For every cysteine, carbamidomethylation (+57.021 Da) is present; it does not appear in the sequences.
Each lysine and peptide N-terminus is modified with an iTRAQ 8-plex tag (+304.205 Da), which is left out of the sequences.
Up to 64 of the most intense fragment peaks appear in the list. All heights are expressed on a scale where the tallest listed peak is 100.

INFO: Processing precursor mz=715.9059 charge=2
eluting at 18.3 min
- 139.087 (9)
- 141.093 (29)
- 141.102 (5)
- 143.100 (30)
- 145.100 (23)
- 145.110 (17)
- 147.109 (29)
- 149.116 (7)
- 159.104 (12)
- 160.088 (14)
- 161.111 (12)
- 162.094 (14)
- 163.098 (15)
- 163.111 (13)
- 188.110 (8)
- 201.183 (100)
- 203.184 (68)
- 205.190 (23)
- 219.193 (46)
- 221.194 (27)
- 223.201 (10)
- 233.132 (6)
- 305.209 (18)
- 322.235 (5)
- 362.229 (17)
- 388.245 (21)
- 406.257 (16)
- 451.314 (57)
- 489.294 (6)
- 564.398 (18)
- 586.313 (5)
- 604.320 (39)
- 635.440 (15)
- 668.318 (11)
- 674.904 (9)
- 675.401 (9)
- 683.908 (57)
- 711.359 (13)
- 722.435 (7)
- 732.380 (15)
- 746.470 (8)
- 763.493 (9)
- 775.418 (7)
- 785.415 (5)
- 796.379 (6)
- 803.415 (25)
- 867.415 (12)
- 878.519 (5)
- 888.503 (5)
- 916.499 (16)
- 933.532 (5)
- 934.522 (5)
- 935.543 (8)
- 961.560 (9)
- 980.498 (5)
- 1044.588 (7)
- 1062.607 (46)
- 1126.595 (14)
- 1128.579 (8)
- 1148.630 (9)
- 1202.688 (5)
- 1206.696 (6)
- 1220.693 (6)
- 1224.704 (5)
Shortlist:
- TM[+15.9949]DQALK | 90%
PTMs: oxidation on M2; Elemental formula: C47[13C]14H107N15[15N]2O19S; Theoretical neutral mass: 1429.8060 Da; Precursor error: -6.1 ppm; Backbone bonds with an ion: 6 of 6; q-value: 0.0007
Interpreted peaks:
- whole tag, 305.209
- b1, 406.257
- y1, 451.314
- b2-CH4SO, 489.294
- y2, 564.398
- b3-CH4SO, 604.320
- y3, 635.440
- b3, 668.318
- precursor-CH4SO++, 683.908
- b4-CH4SO, 732.380
- y4-NH3, 746.470
- y4, 763.493
- b4, 796.379
- b5-CH4SO, 803.415
- b5, 867.415
- y5, 878.519
- b6-CH4SO, 916.499
- y6-CH4SO, 961.560
- b6, 980.498

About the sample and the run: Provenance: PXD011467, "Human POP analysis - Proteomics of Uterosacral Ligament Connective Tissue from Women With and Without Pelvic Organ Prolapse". In terms of species, the sample is from Homo sapiens. Conditions of this sample: material: uterosacral ligament connective tissue. The peptides come from proteins digested with trypsin. The mass spectrometer was Q Exactive.